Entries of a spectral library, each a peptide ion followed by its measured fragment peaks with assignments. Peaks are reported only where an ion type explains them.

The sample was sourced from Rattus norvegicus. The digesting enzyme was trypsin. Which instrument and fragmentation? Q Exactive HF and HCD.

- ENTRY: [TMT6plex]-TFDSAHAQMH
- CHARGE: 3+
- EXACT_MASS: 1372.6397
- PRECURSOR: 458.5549
           m/z    Intensity %            ion
--------------------------------------------
       751.384             15             b5
       723.384              6             a5
       680.346             12             b4
       662.337              4         b4-H2O
       652.354              2             a4
       623.276              2             y5
       593.314             18             b3
       544.271              6           b8²⁺
       486.213              7             y4
       480.242              5           b7²⁺
       478.288              4             b2
       468.201              3         y4-H2O
       444.724             11           b6²⁺
       398.150              2         y3-NH3
       337.162              3       int(HAQ)
       331.219              3             b1
       312.140             11           y5²⁺
       287.117              8             y2
       230.171             24      whole tag
       156.077             42             y1
       120.081              4     immonium F
       110.072            100     immonium H
       104.054              3     immonium M
       101.072              8     immonium Q
$$$$
Confidence: high, 99%